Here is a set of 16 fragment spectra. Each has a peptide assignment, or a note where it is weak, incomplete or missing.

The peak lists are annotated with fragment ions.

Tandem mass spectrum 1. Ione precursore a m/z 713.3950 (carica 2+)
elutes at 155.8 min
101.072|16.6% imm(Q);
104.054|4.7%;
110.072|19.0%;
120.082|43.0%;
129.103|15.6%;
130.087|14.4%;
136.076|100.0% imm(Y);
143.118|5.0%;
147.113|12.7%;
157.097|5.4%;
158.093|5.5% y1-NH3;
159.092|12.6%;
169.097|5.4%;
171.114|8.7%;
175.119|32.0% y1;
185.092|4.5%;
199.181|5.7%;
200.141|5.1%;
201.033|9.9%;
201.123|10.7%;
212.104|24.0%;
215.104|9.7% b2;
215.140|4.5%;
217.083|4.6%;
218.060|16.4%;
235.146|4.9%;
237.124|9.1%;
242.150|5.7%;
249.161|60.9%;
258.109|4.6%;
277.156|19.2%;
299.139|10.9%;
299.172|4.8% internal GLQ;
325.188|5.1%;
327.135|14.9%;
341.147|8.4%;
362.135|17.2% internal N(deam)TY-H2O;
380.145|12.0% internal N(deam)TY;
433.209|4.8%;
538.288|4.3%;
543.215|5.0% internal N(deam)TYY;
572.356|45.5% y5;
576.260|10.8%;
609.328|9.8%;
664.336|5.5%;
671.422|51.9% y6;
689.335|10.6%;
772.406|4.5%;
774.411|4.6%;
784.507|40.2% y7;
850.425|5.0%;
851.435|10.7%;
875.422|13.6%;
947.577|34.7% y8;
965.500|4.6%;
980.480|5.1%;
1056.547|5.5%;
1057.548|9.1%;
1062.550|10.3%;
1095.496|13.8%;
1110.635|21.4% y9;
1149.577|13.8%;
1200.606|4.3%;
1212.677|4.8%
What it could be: {"VN(deam)TYYIVGLQVR": "almost certain, 99%"}
Formula: C66H104N16O19 | Theoretical neutral mass: 1424.7664 Da | Intensity explained: 43% | Stretches of unproven order: V1-N2, G8-V11

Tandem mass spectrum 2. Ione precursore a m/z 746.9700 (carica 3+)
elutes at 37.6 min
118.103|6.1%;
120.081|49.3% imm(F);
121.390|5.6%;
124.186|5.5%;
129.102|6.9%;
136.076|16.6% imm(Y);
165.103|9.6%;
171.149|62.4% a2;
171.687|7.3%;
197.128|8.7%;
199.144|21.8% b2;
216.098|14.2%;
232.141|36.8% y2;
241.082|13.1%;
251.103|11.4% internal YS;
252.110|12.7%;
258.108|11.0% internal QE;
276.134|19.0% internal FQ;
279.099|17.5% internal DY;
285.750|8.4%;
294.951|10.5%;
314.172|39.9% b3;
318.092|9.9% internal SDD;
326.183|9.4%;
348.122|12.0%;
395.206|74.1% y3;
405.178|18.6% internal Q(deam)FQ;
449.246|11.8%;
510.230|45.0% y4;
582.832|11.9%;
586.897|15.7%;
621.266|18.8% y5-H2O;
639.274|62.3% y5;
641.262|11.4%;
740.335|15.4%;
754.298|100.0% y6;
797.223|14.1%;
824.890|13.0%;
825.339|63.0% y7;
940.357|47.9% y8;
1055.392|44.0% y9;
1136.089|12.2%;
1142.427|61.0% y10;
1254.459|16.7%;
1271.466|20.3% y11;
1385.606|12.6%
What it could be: {"VVDYSQ(deam)FQESDDADEDYGR": "about even, 50%", "VVDYSQFQ(deam)ESDDADEDYGR": "about even, 45%"}

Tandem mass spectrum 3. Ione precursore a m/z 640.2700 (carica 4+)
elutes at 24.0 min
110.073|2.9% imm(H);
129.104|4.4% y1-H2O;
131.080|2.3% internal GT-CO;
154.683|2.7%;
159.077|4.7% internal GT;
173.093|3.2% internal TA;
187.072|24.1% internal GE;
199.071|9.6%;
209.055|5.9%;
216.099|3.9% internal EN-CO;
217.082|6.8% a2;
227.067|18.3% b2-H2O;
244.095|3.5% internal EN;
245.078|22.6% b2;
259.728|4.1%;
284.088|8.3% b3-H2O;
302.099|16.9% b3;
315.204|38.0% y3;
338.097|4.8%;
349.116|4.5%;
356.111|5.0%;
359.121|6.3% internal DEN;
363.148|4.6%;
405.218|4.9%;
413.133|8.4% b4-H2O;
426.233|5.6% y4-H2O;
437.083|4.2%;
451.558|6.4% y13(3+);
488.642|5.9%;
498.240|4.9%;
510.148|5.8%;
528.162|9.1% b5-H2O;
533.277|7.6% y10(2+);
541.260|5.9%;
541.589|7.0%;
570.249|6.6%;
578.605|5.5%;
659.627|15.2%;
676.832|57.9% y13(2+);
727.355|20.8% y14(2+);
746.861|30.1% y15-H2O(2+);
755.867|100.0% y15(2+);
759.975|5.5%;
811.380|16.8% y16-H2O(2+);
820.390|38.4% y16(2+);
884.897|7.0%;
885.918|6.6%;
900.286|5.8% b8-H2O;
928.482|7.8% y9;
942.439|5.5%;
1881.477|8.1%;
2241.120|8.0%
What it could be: {"EDGEDENEEGTASEHGGQNKEPAK at M+1": "highly likely, 85%", "EDGEDEN(deam)EEGTASEHGGQNKEPAK": "less likely, 5%"}
Formula: C100H153N31O48 | Theoretical neutral mass: 2556.0484 Da | Intensity explained: 76% | Stretches of unproven order: E1-D2, E4-E8, A12-E14, G16-E21, P22-K24

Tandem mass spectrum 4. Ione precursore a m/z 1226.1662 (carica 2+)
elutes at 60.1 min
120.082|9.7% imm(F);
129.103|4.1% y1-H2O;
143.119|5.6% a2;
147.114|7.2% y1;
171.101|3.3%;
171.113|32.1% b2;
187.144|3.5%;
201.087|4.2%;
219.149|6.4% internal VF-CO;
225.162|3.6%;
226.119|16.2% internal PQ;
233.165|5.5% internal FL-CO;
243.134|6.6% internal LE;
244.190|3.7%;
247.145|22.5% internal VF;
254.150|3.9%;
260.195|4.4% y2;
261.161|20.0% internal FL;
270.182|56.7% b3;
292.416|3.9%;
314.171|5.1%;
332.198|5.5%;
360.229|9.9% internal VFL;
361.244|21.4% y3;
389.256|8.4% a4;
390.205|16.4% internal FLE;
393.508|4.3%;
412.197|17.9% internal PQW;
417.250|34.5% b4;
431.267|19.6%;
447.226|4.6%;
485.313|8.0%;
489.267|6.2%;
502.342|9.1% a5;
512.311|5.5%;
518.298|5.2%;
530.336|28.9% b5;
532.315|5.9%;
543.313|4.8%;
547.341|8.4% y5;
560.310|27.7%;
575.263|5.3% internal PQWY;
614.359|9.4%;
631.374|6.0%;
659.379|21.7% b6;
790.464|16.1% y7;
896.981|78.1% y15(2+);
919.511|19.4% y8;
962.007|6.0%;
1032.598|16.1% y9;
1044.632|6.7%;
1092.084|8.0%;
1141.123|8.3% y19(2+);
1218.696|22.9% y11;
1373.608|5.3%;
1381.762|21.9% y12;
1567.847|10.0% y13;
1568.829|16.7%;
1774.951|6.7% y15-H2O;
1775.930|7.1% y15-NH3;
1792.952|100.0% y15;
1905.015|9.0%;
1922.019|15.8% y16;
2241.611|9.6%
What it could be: {"AVVFLEPQWYSVLEKDSVTLK": "almost certain, 99%"}
Formula: C116H179N25O33 | Theoretical neutral mass: 2450.3097 Da | Intensity explained: 77% | Stretches of unproven order: A1-V2, P7-Q8, S11-V12, K15-D16, S17-V18

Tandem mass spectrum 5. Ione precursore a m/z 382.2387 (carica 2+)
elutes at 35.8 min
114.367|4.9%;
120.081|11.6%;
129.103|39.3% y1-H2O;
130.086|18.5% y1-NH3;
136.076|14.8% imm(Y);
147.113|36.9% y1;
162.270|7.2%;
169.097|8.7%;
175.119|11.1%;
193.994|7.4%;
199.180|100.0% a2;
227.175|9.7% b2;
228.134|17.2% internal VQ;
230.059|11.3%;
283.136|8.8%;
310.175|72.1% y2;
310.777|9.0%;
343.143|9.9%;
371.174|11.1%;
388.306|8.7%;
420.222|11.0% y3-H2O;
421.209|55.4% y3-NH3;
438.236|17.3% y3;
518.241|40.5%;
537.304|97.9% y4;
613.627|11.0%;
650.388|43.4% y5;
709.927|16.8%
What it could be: {"LLVQYK": "highly likely, 95%"}
Formula: C37H62N8O9 | Theoretical neutral mass: 762.4640 Da | Intensity explained: 75% | Stretches of unproven order: none

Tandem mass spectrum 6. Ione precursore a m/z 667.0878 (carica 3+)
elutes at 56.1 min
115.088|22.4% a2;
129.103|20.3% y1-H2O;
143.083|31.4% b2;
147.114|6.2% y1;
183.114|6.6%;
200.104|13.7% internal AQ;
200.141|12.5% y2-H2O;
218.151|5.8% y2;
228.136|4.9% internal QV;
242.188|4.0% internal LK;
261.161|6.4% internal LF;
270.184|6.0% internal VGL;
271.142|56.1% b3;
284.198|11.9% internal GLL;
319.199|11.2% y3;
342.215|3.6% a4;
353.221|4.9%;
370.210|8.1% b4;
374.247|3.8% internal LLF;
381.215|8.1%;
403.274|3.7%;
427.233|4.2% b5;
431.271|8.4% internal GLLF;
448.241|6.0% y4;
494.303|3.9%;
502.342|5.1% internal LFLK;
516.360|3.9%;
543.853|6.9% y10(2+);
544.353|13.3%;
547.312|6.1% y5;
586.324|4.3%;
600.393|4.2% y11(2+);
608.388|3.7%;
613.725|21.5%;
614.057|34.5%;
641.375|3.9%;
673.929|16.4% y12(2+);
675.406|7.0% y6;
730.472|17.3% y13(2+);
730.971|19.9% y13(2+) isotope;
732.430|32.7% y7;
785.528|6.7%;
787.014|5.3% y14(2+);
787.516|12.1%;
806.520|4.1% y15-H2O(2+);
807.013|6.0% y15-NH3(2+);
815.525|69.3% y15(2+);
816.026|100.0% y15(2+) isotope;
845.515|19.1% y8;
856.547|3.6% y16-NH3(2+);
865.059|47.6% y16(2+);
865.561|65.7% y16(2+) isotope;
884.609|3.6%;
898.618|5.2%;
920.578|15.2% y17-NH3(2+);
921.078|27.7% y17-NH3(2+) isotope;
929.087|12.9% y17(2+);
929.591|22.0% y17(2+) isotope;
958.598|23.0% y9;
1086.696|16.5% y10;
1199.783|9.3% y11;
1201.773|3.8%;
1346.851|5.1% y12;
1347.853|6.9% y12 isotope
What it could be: {"AAQVGLLFLKLLGKVETAK": "almost certain, 99%"}
Formula: C94H163N23O24 | Theoretical neutral mass: 1998.2241 Da | Intensity explained: 85% | Stretches of unproven order: none

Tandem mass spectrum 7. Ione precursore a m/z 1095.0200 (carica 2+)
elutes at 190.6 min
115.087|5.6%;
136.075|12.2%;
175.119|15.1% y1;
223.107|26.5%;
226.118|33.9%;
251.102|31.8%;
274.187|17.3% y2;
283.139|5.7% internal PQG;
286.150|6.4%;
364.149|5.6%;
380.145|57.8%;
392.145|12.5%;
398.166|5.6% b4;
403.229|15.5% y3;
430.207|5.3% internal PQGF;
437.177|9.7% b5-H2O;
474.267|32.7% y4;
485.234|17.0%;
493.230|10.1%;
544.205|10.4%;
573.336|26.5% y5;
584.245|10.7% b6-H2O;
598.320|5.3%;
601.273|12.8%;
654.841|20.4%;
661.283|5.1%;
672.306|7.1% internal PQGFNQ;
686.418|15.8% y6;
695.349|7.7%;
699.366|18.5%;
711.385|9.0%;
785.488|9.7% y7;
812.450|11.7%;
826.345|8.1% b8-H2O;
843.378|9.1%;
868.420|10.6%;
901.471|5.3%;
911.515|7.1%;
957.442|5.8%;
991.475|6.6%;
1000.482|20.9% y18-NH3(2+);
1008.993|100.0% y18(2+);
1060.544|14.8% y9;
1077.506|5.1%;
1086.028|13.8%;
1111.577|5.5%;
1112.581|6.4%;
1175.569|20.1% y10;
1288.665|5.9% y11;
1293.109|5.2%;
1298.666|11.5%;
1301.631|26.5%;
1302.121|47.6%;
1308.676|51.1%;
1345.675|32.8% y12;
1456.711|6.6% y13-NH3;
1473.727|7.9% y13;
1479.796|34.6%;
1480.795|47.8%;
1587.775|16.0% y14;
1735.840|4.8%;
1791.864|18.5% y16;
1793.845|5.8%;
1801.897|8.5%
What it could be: {"GN(deam)PQGFNQGLDC(cam)DVIVAEVR": "more likely than not, 80%", "GNPQGFNQGLDC(cam)DVIVAEVR at M+1": "less likely, 20%"}

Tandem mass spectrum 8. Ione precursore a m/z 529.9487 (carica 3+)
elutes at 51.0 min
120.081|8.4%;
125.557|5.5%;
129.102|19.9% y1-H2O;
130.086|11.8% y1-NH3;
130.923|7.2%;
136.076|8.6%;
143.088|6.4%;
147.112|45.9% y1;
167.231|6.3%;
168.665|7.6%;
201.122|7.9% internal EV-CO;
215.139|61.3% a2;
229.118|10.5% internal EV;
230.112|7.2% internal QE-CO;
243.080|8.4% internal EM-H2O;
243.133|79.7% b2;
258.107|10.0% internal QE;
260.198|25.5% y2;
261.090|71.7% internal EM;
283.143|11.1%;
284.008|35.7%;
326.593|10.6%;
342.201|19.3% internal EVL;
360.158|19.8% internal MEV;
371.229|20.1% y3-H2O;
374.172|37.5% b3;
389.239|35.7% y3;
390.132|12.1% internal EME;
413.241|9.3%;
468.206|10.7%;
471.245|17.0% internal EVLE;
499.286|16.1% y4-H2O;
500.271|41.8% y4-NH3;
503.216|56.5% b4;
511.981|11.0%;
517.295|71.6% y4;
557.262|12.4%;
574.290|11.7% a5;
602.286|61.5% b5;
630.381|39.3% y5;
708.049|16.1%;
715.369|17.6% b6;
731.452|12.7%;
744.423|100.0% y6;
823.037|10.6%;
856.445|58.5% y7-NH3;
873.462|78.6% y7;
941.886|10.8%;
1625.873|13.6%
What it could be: {"LEMEVLENLQELK": "almost certain, 99%"}
Formula: C69H118N16O24S | Theoretical neutral mass: 1586.8226 Da | Intensity explained: 83% | Stretches of unproven order: L1-E2

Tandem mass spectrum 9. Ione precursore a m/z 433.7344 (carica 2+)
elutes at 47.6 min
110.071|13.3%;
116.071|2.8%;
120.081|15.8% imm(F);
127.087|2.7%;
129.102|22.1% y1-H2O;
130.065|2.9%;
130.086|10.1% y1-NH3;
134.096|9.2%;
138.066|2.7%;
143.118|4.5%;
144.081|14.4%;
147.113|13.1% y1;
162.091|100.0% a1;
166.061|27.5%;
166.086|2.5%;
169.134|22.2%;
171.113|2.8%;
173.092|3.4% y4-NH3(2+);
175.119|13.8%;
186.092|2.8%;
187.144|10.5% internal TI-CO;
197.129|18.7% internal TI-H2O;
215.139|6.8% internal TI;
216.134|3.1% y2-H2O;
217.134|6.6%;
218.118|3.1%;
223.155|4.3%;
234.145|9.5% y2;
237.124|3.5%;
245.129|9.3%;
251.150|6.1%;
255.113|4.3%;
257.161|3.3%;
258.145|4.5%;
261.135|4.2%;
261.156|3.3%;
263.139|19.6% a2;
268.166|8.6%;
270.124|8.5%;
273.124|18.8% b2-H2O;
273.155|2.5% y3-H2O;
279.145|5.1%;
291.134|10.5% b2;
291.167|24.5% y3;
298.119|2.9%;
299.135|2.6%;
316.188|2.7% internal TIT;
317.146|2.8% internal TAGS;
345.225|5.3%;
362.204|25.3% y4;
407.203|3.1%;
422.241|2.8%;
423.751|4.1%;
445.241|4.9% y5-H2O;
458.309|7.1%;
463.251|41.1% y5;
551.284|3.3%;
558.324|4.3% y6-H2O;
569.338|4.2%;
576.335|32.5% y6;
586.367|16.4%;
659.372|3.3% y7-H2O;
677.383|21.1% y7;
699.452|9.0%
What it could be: {"(ac)-FTITAGSK": "almost certain, 99%"}
Formula: C39H63N9O13 | Theoretical neutral mass: 865.4545 Da | Intensity explained: 62% | Stretches of unproven order: none

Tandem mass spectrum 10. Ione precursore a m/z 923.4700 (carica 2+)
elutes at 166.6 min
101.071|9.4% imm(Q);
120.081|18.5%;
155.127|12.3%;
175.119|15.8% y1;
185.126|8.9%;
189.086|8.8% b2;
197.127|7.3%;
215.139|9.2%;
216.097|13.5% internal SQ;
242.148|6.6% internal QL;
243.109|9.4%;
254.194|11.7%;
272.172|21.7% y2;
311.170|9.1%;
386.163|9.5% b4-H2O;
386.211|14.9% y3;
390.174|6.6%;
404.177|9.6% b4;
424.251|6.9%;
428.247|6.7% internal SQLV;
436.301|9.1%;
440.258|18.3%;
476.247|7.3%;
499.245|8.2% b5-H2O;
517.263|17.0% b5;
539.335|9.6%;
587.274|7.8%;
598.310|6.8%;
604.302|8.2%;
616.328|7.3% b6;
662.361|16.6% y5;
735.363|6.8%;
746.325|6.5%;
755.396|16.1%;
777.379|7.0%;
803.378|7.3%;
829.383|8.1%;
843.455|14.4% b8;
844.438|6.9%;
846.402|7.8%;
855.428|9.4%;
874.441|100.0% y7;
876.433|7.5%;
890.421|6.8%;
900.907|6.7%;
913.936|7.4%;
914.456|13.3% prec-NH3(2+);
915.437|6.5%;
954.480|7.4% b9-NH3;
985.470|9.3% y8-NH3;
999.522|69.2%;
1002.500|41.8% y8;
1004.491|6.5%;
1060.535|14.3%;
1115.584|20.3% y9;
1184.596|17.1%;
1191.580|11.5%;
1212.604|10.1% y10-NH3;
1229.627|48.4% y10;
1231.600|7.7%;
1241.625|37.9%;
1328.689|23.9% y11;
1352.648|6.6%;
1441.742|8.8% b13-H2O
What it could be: {"STSQLVNLQPDYINPR at M+1": "highly likely, 90%"}
Formula: C80H129N23O27 | Theoretical neutral mass: 1843.9428 Da | Intensity explained: 51% | Stretches of unproven order: S1-T2, S3-Q4, P10-D11, Y12-I13

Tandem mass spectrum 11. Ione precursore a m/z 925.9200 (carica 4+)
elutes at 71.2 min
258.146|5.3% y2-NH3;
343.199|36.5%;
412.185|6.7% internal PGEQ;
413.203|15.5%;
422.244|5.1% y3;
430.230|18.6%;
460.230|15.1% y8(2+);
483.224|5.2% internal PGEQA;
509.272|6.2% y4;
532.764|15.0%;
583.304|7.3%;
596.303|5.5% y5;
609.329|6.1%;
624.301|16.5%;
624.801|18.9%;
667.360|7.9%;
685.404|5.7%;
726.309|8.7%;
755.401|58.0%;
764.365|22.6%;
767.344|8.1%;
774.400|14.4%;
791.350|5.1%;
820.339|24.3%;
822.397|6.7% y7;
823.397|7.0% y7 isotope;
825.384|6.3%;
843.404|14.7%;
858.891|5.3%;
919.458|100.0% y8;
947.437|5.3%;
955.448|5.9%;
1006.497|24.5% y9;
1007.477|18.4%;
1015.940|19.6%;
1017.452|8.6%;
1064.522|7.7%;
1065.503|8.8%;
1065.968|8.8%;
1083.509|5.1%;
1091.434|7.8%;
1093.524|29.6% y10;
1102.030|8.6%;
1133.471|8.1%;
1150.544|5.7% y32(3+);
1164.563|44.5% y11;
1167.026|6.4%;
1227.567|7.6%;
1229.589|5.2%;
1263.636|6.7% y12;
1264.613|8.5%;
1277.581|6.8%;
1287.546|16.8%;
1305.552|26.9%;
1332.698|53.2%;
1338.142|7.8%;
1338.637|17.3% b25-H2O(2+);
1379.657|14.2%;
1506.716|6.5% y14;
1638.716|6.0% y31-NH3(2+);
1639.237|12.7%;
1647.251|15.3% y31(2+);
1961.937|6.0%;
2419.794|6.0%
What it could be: {"LHREFHHGPDPTDTAPGEQAQDVASSPPESSFQK at M+1": "more likely than not, 65%", "LHREFHHGPDPTDTAPGEQ(deam)AQDVASSPPESSFQK": "less likely, 20%"}

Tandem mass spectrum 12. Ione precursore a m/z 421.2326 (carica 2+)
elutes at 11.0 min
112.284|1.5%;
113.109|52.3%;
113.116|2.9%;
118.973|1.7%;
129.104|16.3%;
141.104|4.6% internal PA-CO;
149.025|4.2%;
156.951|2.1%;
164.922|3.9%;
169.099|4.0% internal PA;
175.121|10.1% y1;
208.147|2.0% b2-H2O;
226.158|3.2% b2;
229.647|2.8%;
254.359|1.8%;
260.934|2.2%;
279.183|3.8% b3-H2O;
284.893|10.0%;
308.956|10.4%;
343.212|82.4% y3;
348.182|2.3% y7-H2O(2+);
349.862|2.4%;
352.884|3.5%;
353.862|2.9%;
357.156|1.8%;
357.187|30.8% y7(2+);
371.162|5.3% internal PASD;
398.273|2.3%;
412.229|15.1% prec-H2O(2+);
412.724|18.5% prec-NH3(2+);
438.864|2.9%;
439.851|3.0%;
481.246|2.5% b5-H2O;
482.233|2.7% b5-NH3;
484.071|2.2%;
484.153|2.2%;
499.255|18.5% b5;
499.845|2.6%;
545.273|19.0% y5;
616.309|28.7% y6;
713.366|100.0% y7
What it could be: {"KPASDPAR": "almost certain, 99%"}
Formula: C35H60N12O12 | Theoretical neutral mass: 840.4454 Da | Intensity explained: 72% | Stretches of unproven order: S4-D5, P6-A7

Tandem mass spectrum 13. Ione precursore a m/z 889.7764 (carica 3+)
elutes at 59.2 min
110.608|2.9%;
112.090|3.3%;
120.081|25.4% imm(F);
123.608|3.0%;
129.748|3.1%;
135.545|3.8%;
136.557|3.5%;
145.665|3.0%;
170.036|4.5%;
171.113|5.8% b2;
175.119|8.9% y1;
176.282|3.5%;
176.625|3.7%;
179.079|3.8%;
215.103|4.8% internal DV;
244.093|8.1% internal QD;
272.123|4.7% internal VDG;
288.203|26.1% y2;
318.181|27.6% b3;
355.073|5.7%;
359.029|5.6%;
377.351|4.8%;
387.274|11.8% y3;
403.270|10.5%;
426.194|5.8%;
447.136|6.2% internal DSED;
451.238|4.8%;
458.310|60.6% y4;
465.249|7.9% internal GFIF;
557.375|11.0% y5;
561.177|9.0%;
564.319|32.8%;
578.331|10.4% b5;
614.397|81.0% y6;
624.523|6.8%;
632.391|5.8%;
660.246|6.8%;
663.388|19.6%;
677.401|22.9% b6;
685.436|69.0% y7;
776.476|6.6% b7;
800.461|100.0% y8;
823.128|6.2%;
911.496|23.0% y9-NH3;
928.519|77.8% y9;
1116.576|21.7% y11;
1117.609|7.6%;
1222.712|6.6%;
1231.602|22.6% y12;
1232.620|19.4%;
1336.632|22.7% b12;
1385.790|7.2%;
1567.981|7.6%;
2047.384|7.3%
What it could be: {"IGFIFVVNDSEDVDGMQDAGVAVLR at M+1": "highly likely, 90%"}
Formula: C117H184N30O39S | Theoretical neutral mass: 2665.3058 Da | Intensity explained: 75% | Stretches of unproven order: I1-G2, I4-F5, N8-D12, G15-M16

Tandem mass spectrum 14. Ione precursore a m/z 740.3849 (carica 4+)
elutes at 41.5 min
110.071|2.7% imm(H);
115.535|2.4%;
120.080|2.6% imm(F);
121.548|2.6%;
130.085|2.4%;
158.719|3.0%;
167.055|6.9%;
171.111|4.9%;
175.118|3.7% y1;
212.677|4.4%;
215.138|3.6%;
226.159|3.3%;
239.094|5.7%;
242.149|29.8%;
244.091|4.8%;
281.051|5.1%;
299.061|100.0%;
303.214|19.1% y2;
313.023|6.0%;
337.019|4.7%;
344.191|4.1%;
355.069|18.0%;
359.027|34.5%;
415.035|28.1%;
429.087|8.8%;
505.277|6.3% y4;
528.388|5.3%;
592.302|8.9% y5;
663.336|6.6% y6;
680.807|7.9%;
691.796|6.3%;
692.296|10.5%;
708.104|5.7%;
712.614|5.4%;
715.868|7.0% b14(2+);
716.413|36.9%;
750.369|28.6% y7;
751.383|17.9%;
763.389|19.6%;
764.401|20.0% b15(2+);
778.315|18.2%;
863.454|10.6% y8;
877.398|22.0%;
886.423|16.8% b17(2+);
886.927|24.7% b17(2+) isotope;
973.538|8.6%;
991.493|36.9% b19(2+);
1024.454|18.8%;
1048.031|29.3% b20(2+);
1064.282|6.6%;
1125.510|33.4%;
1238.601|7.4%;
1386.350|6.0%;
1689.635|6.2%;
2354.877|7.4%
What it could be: {"LPGHAGSINEVAFHPDEPIIISASSDKR at M+1": "highly likely, 90%"}
Formula: C130H205N37O42 | Theoretical neutral mass: 2956.5043 Da | Intensity explained: 30% | Stretches of unproven order: L1-H14, D16-E17, P18-I19, S25-D26

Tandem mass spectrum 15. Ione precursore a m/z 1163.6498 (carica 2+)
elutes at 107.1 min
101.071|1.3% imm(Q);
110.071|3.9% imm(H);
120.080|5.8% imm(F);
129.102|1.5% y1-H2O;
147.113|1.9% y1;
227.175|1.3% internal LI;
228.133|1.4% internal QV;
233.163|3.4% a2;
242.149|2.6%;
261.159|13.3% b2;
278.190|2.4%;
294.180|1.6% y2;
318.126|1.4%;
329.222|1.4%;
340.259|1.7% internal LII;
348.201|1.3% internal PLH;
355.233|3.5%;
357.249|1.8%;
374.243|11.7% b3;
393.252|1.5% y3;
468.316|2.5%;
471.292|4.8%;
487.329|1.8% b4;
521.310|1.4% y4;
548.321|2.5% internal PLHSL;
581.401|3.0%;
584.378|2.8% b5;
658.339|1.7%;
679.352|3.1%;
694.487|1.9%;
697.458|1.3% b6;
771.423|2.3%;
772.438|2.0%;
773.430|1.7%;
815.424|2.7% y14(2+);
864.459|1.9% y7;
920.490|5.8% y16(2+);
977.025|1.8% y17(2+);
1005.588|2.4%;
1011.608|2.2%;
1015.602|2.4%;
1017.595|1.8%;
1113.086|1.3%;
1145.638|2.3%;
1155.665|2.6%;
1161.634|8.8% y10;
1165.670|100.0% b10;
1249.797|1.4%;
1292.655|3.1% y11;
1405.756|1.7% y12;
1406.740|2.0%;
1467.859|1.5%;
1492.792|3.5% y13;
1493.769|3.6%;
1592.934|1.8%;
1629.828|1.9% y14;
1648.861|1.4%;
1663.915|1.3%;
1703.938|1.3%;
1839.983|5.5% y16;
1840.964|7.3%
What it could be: {"FLIIPLHSLMPTVNQTQVFK": "almost certain, 99%"}
Formula: C110H176N26O27S | Theoretical neutral mass: 2325.2919 Da | Intensity explained: 73% | Stretches of unproven order: F1-L2, P11-V13, N14-T16

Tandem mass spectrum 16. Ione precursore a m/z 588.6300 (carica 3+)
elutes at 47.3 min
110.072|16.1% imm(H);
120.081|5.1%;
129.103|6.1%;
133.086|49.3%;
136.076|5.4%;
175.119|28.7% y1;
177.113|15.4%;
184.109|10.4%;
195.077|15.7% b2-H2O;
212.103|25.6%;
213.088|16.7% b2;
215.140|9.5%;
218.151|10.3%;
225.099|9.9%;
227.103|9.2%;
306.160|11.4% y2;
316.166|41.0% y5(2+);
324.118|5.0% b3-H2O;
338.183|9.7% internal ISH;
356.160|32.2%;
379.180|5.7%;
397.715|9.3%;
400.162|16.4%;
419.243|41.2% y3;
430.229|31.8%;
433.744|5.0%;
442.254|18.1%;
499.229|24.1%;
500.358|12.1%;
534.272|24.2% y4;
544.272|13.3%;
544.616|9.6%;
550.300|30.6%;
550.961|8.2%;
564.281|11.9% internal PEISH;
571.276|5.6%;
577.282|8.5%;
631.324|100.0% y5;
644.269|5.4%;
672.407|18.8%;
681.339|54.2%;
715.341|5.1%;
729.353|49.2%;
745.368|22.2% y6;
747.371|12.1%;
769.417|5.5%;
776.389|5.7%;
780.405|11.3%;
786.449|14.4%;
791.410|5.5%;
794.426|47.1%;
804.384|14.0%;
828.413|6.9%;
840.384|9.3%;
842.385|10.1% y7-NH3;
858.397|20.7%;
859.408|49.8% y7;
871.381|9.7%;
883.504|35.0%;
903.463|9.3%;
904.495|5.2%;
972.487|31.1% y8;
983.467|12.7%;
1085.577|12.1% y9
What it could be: {"N(deam)PEISHLLNNPDIMR": "about even, 55%", "NPEISHLLNNPDIMR at M+1": "about even, 40%"}
Probable second peptide in the scan: HEIAVMLLEGGANPDAK (3+, m/z 588.97): 218.151: y2; 430.229: y4; 544.272: y5; 550.300: b5; 681.339: b6; 729.353: y8; 794.426: b7; 858.397: y9

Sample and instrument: Derived from Homo sapiens. Digestion: trypsin. Spectra were acquired by HCD fragmentation.